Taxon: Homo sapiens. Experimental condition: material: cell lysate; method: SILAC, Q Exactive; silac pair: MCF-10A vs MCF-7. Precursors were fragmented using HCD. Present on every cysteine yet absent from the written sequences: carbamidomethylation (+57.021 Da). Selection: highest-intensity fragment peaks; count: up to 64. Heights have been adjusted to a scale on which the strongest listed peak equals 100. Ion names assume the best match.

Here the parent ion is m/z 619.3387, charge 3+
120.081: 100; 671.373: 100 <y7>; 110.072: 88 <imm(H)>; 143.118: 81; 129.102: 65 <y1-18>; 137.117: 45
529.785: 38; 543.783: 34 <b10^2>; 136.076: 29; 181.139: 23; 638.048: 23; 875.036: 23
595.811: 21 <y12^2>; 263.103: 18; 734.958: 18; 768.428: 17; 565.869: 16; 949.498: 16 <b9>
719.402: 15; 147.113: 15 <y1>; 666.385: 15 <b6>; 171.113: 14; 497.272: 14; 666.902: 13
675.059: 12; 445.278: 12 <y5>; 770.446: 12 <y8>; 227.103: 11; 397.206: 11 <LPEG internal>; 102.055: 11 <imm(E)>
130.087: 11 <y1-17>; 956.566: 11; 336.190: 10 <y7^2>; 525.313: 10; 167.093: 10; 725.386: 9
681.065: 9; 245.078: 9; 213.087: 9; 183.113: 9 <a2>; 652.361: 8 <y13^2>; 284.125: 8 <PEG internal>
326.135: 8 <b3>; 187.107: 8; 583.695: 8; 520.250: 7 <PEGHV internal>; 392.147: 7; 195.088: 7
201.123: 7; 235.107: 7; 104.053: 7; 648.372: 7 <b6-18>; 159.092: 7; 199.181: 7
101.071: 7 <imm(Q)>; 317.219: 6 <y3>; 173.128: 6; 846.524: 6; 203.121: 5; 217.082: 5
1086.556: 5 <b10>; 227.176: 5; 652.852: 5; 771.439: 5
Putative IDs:
#1 (-17.03)-QVDVKLPEGHVPEGAGLK (prob. 99%)
Modifications: cyclisation to pyroglutamate on the N-terminus; Molecular formula: C83H134N22O26; Calculated monoisotopic mass: 1854.9840 Da; Mass error: +5.5 ppm; Explained intensity: 42%; Bond coverage: 9 of 17; Protein: Protein AHNAK2 (AHNAK2, Q8IVF2); Measured neutral mass: 1854.994 Da